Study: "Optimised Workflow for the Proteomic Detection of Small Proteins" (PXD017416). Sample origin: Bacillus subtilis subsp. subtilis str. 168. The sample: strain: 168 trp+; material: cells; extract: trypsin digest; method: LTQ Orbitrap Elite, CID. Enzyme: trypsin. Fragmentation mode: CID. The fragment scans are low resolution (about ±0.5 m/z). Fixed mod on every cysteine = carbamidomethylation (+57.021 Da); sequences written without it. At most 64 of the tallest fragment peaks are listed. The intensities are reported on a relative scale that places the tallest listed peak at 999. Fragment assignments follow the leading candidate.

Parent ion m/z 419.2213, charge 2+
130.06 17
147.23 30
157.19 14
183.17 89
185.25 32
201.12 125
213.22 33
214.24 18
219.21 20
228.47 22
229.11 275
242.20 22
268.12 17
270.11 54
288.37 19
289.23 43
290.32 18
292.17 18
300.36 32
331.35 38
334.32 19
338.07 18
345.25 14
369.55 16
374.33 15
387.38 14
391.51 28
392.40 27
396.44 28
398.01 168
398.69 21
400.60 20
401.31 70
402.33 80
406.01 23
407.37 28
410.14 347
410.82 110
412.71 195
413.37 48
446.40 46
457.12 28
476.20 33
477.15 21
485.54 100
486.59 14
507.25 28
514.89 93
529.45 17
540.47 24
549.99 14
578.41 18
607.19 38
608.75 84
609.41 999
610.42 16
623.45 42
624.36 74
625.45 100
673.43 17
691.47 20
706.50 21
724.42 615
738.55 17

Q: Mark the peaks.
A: y(1) 147.23; y(3) 331.35; y(4) 446.40; y(5) 609.41; y(6) 724.42; b(2) 229.11; b(4) 507.25; y(2)-H2O 242.20; y(6)-H2O 706.50; a(2) 201.12; precursor-H2O 2+ 410.14; y(5) 13C 610.42

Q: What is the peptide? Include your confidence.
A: IDYDAIK - 99%